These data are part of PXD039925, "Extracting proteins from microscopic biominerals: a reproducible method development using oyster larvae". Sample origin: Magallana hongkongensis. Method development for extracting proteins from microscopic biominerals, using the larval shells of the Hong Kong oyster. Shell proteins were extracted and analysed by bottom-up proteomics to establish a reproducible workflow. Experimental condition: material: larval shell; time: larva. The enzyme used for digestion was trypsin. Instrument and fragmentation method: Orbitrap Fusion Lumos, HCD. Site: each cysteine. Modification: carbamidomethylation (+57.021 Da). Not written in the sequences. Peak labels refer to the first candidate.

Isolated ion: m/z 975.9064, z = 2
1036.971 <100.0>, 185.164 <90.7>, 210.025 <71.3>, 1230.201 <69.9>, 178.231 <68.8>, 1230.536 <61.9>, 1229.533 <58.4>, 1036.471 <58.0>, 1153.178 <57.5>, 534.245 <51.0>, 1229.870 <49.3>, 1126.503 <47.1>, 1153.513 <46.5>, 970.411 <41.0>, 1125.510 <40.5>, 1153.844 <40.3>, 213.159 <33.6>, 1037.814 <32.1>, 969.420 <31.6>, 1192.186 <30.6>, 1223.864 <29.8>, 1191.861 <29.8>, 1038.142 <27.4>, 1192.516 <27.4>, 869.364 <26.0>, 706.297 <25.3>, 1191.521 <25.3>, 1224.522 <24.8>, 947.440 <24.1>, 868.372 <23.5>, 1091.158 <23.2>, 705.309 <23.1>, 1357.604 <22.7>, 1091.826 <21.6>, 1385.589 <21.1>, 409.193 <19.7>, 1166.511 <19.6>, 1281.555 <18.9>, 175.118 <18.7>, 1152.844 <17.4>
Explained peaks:
mz,ion
1357.604,y11
Rank 1: GSSSSGMSENM(+15.99)MNMLLMK (very low, 15%) or GSSSSGMSENMMNM(+15.99)LLMK (very low, 15%) or GSSSSGMSENMM(+15.99)NMLLMK (very low, 10%) or GSSSSGMSENMMNMLLM(+15.99)K (very low, 10%)
Measured neutral mass: 1949.798 Da